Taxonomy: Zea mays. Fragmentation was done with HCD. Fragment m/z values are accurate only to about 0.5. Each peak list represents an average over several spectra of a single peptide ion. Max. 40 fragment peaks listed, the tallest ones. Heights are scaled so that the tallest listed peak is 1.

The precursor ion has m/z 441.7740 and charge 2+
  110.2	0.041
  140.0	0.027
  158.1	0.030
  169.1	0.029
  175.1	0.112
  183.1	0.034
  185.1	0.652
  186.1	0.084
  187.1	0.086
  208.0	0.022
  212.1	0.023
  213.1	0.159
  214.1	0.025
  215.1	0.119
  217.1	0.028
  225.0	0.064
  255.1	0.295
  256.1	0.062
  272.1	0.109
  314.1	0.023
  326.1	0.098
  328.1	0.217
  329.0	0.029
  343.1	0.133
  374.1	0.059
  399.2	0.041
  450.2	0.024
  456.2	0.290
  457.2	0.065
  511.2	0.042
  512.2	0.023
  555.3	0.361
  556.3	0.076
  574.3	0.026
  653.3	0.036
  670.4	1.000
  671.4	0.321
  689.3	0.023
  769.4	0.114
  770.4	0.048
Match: LVDVLAPR (confidence 0.99)
Theoretical neutral mass: 881.5335 Da; Share of listed intensity explained: 82%; Bonds covered: 7 of 7; Organism: Zea mays
Fragment ions:
158.1,y1-NH3+
175.1,y1+
185.1,a2+
213.1,b2+
255.1,y2-NH3+
272.1,y2+
326.1,y3-NH3+
328.1,b3+
343.1,y3+
399.2,a4+
456.2,y4+
457.2,y4+ isotope
555.3,y5+
556.3,y5+ isotope
653.3,y6-NH3+
670.4,y6+
671.4,y6+ isotope
769.4,y7+
770.4,y7+ isotope